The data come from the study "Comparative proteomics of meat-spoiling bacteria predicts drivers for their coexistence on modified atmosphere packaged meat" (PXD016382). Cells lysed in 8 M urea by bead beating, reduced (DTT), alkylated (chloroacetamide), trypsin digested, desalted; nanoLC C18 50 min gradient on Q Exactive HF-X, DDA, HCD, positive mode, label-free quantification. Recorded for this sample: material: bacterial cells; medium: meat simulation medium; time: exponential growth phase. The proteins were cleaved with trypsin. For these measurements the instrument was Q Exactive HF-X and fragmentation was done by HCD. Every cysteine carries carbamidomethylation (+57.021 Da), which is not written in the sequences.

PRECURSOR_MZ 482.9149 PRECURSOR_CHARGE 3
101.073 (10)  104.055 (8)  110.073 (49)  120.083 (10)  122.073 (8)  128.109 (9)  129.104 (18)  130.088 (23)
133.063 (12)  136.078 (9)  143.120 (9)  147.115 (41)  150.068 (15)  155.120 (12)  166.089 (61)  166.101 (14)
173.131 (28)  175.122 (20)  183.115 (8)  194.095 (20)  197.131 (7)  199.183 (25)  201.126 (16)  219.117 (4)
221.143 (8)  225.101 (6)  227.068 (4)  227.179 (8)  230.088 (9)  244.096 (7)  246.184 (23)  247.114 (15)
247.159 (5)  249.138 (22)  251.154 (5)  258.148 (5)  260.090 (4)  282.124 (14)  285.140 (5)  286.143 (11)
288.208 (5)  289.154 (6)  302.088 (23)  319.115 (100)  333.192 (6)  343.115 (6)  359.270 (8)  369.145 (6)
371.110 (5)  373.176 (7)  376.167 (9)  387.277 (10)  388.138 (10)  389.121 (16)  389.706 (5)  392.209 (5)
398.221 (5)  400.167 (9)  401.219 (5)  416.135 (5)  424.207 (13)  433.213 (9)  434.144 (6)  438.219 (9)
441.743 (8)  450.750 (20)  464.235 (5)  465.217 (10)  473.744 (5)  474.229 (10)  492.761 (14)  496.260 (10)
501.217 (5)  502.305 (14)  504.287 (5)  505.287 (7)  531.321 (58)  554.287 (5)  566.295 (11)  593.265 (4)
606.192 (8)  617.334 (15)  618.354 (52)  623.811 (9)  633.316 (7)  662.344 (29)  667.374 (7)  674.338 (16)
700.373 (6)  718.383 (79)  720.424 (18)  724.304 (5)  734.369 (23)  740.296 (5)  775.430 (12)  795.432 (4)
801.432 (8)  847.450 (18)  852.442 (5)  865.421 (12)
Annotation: 175.122 y1; 333.192 y3; 496.260 y4; 633.316 y5; 734.369 y6; 847.450 y7; 492.761 y8 2+; 566.295 y9 2+; 623.811 y10 2+; 674.338 y11 2+; 201.126 b2; 183.115 b2-H2O; 173.131 a2; 110.073 immonium H; 120.083 immonium F; 136.078 immonium Y
Peptide call: VTDFHLTHYGTR
Confidence in the match: 0.99
Also possible: none
Modified residues: none; Precursor error: +12.2 ppm; Share of listed intensity explained: 18%; Order taken from the database: G10-T11
Likely co-fragmented peptide: VM[+15.9949]TDDVIR/2 at m/z 482.75, with 247.114 b2; 288.208 y2; 387.277 y3; 502.305 y4; 617.334 y5; 718.383 y6; 865.421 y7